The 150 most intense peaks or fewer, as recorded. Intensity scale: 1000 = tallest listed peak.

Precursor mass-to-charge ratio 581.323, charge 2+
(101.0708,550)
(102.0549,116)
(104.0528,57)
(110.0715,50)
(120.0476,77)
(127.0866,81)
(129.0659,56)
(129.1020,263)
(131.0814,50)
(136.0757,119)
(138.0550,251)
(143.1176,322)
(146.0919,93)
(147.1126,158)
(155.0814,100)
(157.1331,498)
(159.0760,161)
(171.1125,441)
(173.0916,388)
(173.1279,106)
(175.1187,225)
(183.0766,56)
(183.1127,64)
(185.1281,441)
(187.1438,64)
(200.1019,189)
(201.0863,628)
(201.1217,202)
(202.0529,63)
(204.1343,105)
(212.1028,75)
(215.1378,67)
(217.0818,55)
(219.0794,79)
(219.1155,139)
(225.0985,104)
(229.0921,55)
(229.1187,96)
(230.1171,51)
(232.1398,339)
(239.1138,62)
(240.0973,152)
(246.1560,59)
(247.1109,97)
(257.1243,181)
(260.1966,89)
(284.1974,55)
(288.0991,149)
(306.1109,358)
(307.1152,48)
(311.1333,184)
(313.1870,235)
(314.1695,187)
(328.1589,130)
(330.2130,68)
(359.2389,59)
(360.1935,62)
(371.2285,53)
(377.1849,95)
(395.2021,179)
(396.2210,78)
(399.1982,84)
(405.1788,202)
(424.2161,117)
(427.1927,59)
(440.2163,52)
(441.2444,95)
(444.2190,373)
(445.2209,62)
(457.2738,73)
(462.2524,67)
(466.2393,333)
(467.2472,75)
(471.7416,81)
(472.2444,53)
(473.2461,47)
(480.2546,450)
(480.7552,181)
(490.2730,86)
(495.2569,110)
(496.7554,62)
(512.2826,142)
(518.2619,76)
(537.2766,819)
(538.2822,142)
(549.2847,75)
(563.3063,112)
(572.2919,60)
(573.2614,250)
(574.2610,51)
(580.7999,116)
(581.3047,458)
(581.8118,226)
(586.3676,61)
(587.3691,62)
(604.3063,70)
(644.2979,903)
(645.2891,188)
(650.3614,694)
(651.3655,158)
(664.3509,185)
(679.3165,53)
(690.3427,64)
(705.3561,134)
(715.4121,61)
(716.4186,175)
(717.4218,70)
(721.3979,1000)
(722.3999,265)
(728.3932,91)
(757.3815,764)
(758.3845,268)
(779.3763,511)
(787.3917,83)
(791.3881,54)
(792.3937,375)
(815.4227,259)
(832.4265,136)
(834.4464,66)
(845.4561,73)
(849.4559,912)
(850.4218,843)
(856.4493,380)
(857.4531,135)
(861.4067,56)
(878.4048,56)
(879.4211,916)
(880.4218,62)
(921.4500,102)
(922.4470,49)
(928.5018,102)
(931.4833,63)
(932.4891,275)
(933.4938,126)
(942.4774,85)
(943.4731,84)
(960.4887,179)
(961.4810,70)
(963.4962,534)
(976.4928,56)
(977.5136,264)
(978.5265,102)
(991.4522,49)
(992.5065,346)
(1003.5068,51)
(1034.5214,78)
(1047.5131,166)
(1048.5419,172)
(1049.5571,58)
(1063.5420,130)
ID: LAQQAIAAGYR, 0.99
Formula: C51H84N16O15
Theoretical neutral mass: 1160.6302 Da
Matched intensity: 29%
Backbone bonds with an ion: 9 of 10
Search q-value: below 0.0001
Observed mass: 1160.631 Da
Peak assignments: 175.1187 -> y1+, 395.2021 -> y3+, 466.2393 -> y4+, 537.2766 -> y5+, 650.3614 -> y6+, 721.3979 -> y7+, 849.4559 -> y8+, 977.5136 -> y9+, 1048.5419 -> y10+, 185.1281 -> b2+, 313.1870 -> b3+, 441.2444 -> b4+, 512.2826 -> b5+, 832.4265 -> y8-NH3+, 960.4887 -> y9-NH3+, 424.2161 -> b4-NH3+, 495.2569 -> b5-NH3+, 157.1331 -> a2+, 200.1019 -> int AAG, 328.1589 -> int AQQ, 399.1982 -> int AQQA, 101.0708 -> imm. Q, 136.0757 -> imm. Y, 467.2472 -> y4+ iso1, 538.2822 -> y5+ iso1, 651.3655 -> y6+ iso1, 722.3999 -> y7+ iso1
Another precursor seems to contribute: GTM(ox)VLAEPDGR/2 at m/z 581.28, with 159.0760 -> b2+, 232.1398 -> y2+, 306.1109 -> b3+, 405.1788 -> b4+, 444.2190 -> y4+, 518.2619 -> b5+, 573.2614 -> y5+, 644.2979 -> y6+, 757.3815 -> y7+, 856.4493 -> y8+

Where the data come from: Protease used: trypsin. How were the spectra acquired? On Orbitrap Exploris 480, using HCD.